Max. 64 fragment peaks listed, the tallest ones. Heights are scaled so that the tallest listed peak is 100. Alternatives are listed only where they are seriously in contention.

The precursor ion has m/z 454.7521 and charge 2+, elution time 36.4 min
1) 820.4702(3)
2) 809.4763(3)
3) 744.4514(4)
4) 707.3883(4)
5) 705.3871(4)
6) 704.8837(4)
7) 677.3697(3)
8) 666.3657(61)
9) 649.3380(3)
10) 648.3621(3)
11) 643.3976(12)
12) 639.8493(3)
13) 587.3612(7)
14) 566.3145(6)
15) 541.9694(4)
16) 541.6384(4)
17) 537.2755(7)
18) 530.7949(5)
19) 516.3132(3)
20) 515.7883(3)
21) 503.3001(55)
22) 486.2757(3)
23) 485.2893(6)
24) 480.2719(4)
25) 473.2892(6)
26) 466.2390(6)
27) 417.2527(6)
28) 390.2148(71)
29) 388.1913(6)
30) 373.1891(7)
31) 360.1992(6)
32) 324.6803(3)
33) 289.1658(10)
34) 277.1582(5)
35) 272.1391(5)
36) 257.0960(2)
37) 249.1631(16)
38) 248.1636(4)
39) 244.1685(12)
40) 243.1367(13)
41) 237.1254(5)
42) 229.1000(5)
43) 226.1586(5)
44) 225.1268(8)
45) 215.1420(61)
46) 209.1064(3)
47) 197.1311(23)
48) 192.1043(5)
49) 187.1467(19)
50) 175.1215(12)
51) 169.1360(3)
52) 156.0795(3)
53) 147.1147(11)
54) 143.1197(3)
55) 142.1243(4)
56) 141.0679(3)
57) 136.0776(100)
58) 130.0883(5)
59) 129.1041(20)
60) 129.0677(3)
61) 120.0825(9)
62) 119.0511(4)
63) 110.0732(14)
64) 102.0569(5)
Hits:
#1 ELYLTNR: almost certain
Measured neutral mass: 907.490 Da
Stretches of unproven order: E1-L2
Fragment assignments:
mz,ion
102.0569,a1
136.0776,immonium Y
175.1215,y1
215.1420,a2
225.1268,b2-H2O
243.1367,b2
249.1631,internal LY-CO
272.1391,y2-NH3
277.1582,internal LY
289.1658,y2
324.6803,y5-H2O 2+
373.1891,y3-NH3
388.1913,b3-H2O
390.2148,y3
485.2893,y4-H2O
486.2757,y4-NH3
503.3001,y4
649.3380,y5-NH3
666.3657,y5
Probably mixed in: NGDEKLGIASMTK (3+), giving y1 147.1147, y2 248.1636, y4 466.2390, y5 537.2755, y7 707.3883, y8 820.4702

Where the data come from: The sample: material: bacterial cells; medium: meat simulation medium; time: exponential growth phase. Digestion protease: trypsin. Precursors were fragmented using HCD; instrument: Q Exactive HF-X.